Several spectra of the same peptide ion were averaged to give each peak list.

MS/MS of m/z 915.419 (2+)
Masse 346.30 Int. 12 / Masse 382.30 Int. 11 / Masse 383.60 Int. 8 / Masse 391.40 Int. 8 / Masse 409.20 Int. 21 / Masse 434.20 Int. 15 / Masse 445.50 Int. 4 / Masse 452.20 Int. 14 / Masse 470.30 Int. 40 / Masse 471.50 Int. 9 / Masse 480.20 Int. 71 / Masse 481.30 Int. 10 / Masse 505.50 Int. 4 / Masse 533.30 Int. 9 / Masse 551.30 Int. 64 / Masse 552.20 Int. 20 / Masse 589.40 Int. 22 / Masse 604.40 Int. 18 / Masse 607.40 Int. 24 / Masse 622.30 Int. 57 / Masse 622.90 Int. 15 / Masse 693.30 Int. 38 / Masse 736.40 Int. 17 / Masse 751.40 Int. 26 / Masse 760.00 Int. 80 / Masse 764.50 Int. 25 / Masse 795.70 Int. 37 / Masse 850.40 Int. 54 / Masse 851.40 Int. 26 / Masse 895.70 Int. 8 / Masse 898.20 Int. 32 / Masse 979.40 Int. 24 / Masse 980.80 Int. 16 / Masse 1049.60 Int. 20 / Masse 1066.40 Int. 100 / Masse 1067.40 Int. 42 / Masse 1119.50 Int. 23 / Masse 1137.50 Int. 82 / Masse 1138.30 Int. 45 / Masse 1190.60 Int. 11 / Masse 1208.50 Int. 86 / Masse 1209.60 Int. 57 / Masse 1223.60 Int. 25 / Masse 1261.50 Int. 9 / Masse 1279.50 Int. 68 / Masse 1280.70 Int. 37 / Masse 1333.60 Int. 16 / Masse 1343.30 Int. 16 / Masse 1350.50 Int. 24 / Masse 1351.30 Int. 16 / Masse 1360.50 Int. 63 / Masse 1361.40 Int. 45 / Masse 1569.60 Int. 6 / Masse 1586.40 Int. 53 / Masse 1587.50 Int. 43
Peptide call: E[Glu->pyro-Glu]EAPAAAAASENEHPEPK - 0.99
Mods: cyclisation to pyroglutamate on E1; Formula: C77H116N22O30; Monoisotopic mass: 1828.8228 Da; Protein's organism: Schizosaccharomyces pombe; Order taken from the database: E1-E2, P15-K18
Annotated peaks: {"391.40": "b4-H2O", "409.20": "b4", "452.20": "a5 or y4-H2O", "470.30": "y4", "480.20": "b5", "481.30": "b5 isotope", "533.30": "b6-H2O", "551.30": "b6", "552.20": "b6 isotope", "589.40": "y5-H2O", "604.40": "b7-H2O", "607.40": "y5", "622.30": "b7", "693.30": "b8", "736.40": "y6", "760.00": "y15^2", "795.70": "y16^2", "850.40": "y7", "979.40": "y8", "1066.40": "y9", "1067.40": "y9 isotope", "1119.50": "y10-H2O", "1137.50": "y10", "1138.30": "y10 isotope", "1190.60": "y11-H2O", "1208.50": "y11", "1209.60": "y11 isotope", "1223.60": "b13", "1261.50": "y12-H2O", "1279.50": "y12", "1280.70": "y12 isotope", "1333.60": "y13-NH3", "1350.50": "y13", "1351.30": "y13 isotope", "1360.50": "b14", "1361.40": "b14 isotope", "1569.60": "b16-NH3"}

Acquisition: Sample organism: Schizosaccharomyces pombe. Acquired with CID fragmentation. The fragment scans are low resolution (about ±0.5 m/z).